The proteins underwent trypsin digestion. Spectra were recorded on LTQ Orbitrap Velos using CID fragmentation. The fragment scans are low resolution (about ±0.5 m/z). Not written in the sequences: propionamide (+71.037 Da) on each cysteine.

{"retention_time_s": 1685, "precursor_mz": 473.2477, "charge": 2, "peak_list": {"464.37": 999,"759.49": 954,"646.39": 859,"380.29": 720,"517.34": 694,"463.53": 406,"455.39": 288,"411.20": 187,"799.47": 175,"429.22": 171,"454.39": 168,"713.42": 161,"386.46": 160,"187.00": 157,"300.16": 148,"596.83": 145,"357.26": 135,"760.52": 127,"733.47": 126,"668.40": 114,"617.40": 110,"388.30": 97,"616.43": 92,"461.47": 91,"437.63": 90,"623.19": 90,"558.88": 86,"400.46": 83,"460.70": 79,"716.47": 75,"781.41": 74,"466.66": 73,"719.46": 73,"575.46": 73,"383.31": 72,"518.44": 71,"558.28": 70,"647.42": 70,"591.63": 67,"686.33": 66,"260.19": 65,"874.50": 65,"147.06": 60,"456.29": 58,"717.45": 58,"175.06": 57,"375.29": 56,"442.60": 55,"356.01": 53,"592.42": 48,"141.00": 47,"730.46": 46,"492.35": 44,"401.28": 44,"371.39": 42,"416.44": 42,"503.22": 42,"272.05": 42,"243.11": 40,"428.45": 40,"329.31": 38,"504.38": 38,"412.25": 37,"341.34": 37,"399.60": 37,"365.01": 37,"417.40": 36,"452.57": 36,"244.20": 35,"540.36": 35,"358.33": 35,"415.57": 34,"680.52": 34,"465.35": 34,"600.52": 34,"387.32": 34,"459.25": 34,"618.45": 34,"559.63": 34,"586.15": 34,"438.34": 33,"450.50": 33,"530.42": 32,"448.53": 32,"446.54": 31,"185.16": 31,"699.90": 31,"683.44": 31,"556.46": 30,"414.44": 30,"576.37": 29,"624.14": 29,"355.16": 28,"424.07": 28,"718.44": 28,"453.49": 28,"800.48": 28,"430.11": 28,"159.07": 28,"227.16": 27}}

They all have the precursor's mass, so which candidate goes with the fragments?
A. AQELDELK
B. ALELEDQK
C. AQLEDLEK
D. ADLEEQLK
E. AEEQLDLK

D, i.e. ADLEEQLK. How many b and y ions match? 10 for A, 7 for B, 6 for C, 15 for D and 9 for E.

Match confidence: 99%
Ions assigned: 147.06 [y1] | 260.19 [y2] | 388.30 [y3] | 517.34 [y4] | 646.39 [y5] | 759.49 [y6] | 380.29 [y6^2] | 874.50 [y7] | 187.00 [b2] | 300.16 [b3] | 429.22 [b4] | 558.28 [b5] | 686.33 [b6] | 799.47 [b7] | 411.20 [b4-18] | 540.36 [b5-18] | 668.40 [b6-18] | 781.41 [b7-18] | 159.07 [a2] | 464.37 [p-18^2] | 412.25 [b4-18 iso1] | 430.11 [b4 iso1] | 518.44 [y4 iso1] | 647.42 [y5 iso1] | 760.52 [y6 iso1] | 800.48 [b7 iso1]